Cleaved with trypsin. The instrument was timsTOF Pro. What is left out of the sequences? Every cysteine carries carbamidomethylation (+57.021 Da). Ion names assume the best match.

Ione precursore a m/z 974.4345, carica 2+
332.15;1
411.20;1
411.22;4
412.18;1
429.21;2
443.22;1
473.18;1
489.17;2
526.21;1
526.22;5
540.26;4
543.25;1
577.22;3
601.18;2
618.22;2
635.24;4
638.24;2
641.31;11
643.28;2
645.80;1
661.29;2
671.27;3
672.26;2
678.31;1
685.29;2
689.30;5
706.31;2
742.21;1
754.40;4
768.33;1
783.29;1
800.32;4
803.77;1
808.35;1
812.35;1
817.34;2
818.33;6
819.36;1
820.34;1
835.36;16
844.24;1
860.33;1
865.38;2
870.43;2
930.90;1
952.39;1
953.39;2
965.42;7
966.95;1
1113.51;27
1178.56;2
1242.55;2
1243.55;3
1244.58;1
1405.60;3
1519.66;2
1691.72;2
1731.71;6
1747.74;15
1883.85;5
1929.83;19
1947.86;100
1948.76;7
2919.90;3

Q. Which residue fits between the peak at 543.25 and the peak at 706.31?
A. Observed difference: 163.06. Matching residue: tyrosine (Y). Residue mass: 163.06.

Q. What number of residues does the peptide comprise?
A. Length: 17 residues.

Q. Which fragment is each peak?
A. 411.22 y3, 540.26 y4, 641.31 y5, 754.40 y6, 1113.51 y9, 1242.55 y10, 1405.60 y11, 1519.66 y12, 1747.74 y15, 429.21 b5, 543.25 b6, 706.31 b7, 835.36 b8, 808.35 y13-H2O++, 411.20 b5-H2O, 412.18 b5-NH3, 526.22 b6-NH3, 817.34 b8-H2O, 818.33 b8-NH3, 1243.55 b12-CH4SO, 965.42 parent-H2O++, 1947.86 parent

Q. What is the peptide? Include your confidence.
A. SIGGNNYEPM(+15.99)DITETYK (secure)

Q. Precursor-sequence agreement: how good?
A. Calculated m/z 974.4357 implies an error of -1.2 ppm.